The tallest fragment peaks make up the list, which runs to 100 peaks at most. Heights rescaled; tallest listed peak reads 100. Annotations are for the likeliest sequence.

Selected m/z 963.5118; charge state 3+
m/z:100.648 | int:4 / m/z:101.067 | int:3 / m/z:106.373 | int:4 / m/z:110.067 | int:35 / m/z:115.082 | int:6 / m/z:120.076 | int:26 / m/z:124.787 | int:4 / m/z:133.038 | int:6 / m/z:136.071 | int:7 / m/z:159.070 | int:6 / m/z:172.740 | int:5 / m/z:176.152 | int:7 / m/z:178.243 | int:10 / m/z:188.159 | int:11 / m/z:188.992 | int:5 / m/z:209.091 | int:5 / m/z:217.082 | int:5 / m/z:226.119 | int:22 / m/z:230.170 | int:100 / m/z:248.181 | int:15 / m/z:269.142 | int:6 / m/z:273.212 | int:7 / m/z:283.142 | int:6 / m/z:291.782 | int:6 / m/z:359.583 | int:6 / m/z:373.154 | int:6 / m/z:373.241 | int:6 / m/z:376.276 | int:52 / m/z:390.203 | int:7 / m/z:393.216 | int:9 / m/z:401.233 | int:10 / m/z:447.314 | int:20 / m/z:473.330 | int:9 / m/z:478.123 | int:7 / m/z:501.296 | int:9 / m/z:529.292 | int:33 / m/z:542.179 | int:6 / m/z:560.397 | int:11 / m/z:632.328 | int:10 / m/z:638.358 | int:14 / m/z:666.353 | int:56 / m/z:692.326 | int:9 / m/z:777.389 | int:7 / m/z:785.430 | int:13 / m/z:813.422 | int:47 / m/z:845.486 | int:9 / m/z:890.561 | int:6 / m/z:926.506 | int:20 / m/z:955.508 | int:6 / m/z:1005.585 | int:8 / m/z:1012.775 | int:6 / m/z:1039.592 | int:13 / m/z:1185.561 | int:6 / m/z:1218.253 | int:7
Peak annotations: 376.276 [y1 +K(tmt)]; 447.314 [y2 +A]; 560.397 [y3 +L]; 401.233 [b2 +(tmt)-NG]; 529.292 [b3 +Q]; 666.353 [b4 +H]; 813.422 [b5 +F]; 926.506 [b6 +I]; 1039.592 [b7 +I]; 373.241 [a2]; 501.296 [a3]; 638.358 [a4]; 785.430 [a5]; 373.154 [PQM(ox) internal]; 230.170 [intact tag]
Peptide call: (tmt)-NGQHFIIPQM(ox)ADSSLDLSELAK(tmt)
Probability: 0.90
Monoisotopic mass: 2887.5155 Da
Share of listed intensity explained: 55%
Cleavages seen: 9 of 21
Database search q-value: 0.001
Source protein: ARF GTPase-activating protein GIT2 (GIT2, Q14161)
Protein's organism: Homo sapiens
Observed mass: 2887.514 Da

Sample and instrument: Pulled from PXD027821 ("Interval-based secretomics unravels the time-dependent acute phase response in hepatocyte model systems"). The sample comes from Homo sapiens. The study measures time-resolved protein secretion of the hepatocyte cell lines HepG2 and HepaRG after acute-phase stimulation with IL1b or IL6, using short serum-free collection windows over several days. It also tests ADAM and matrix metalloprotease inhibitors, such as TAPI-0, for their effect on cell surface shedding. Samples were multiplexed with TMT labels. The proteins had been digested by trypsin. Instrument of acquisition: Q Exactive.